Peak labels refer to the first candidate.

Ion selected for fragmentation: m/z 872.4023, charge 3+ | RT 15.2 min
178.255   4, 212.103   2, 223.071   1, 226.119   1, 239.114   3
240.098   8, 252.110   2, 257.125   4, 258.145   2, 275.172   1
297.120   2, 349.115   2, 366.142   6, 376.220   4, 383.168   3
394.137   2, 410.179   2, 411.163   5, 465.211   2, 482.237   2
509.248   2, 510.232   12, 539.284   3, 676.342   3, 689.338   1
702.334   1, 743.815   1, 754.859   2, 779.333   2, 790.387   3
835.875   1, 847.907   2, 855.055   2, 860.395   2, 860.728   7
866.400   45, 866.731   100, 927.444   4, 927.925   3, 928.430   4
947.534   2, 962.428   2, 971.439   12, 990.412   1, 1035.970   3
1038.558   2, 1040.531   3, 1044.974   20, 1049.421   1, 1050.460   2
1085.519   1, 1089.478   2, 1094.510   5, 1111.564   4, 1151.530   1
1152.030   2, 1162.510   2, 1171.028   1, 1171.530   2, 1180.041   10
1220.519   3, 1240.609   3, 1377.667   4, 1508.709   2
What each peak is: 275.172 y2 +QK; 376.220 y3 +T; 539.284 y4 +Y; 676.342 y5 +H; 790.387 y6 +N; 927.444 y7 +H; 1040.531 y8 +L; 1111.564 y9 +A; 1240.609 y10 +E; 1377.667 y11 +H; 689.338 y11^2+; 1508.709 y12 +M; 754.859 y12^2+; 847.907 y14^2+ +SV; 927.925 y15^2+ +C(+57.02); 971.439 y16^2+ +S; 1044.974 y17^2+ +F; 1094.510 y18^2+ +V; 1151.530 y19^2+ +N; 1180.041 y20^2+ +G; 257.125 b2 +QQ; 1171.028 b20^2+; 258.145 y2-17; 962.428 y16-18^2+; 1035.970 y17-18^2+; 1171.530 y20-17^2+; 239.114 b2-18; 240.098 b2-17; 297.120 b3-17; 410.179 b4-18; 411.163 b4-17; 509.248 b5-18; 510.232 b5-17; 990.412 b9-18; 1089.478 b10-18; 1220.519 b11-18; 743.815 b13-18^2+; 779.333 b14-18^2+; 835.875 b15-18^2+; 1162.510 b20-17^2+; 866.400 parent-18^3+; 866.731 parent-17^3+; 252.110 HN internal; 928.430 y15^2+ isotope; 1152.030 y19^2+ isotope
Suggested sequence: QQGNVFSC(+57.02)SVMHEALHNHYTQK [99%]
Chemical formula: C111H167N35O35S2
Precursor error: +1.7 ppm
Intensity explained: 87%
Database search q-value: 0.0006
Neutral mass: 2614.185 Da
Order not shown by the fragments: S9-V10, Q21-K22

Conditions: The biological source of the sample is Homo sapiens. The sample: material: blood plasma IgG; clinical group: healthy control. Proteolytic enzyme: trypsin. The mass spectrometer used was Orbitrap Fusion Lumos, with HCD as the fragmentation method.